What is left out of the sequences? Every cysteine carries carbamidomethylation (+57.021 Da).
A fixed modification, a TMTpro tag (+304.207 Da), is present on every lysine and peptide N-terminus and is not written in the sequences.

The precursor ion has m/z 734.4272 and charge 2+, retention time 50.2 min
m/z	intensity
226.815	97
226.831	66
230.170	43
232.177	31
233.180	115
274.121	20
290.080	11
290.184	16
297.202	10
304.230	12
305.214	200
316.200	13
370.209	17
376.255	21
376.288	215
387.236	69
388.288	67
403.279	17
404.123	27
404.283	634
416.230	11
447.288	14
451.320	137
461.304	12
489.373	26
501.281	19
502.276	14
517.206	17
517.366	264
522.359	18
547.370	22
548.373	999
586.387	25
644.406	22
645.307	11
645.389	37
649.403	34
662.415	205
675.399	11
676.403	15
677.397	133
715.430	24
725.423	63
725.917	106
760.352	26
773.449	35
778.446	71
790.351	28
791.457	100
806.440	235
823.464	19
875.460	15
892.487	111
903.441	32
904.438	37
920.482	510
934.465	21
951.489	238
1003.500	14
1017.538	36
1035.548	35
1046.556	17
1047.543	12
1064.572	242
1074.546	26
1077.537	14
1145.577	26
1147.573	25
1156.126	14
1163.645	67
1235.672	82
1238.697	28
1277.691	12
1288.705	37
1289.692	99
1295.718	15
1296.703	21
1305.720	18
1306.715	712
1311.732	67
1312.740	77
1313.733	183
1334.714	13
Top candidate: VICENPK
P(correct): 99%
Alternative assignments: none found
PTMs: only the fixed ones
Precursor mass error: -0.9 ppm
Share of listed intensity explained: 65%
Protein's organism: Bdellovibrio bacteriovorus
Observed mass: 1466.840 Da
Residues the ladder does not order: none
Labelled peaks: 274.12 IC internal | 290.08 CE internal | 305.21 intact tag | 376.29 a1 | 404.12 CEN internal | 404.28 b1 | 451.32 y1 | 489.37 a2 | 517.21 ICEN internal | 517.37 b2 | 548.37 y2 | 644.41 y3-H2O | 645.39 y3-NH3 | 649.40 a3 | 662.42 y3 | 677.40 b3 | 725.42 precursor-H2O^2 | 725.92 precursor-NH3^2 | 773.45 y4-H2O | 778.45 a4 | 791.46 y4 | 806.44 b4 | 892.49 a5 | 920.48 b5 | 934.47 y5-NH3 | 951.49 y5 | 1017.54 b6 | 1046.56 y6-H2O | 1047.54 y6-NH3 | 1064.57 y6

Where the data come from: Organism: Bdellovibrio bacteriovorus HD100. Sample details: strain: HD100 and K-12 MG1655; material: cell pellet; genotype: wild type; medium: Ca/HEPES buffer. enzyme=trypsin. Spectra were acquired on Orbitrap Fusion Lumos.